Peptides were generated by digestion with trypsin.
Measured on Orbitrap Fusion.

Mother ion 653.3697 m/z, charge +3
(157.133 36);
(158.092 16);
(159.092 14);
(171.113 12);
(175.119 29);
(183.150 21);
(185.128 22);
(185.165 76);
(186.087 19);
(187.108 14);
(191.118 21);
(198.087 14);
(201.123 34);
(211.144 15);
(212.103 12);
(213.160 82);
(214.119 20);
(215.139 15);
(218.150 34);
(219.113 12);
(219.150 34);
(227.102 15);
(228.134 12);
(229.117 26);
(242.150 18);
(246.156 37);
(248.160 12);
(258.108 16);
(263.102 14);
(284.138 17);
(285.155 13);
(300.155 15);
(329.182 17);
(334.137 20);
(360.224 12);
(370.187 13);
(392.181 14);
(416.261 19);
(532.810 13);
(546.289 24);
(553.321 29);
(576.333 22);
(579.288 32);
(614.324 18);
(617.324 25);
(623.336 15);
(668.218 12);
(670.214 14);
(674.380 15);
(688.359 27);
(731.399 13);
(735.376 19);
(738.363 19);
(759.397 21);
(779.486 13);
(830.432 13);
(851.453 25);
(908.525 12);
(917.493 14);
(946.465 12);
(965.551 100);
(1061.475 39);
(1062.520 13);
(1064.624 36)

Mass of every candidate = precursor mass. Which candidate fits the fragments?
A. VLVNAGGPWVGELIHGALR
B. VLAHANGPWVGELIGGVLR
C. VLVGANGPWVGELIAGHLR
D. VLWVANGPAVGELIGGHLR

(A)
Matching b and y ions: 11 for A, 2 for B, 9 for C and 2 for D.

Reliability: near certain
Labelled peaks: 158.092 y1-NH3, 159.092 immonium W, 175.119 y1, 185.165 a2, 186.087 int(AGG), 212.103 int(GGP), 213.160 b2, 242.150 int(GAL), 285.155 int(VNA), 300.155 int(GEL), 416.261 y4, 532.810 y10++, 553.321 y5, 674.380 y12++, 731.399 y14++, 779.486 y7, 908.525 y8, 965.551 y9, 1064.624 y10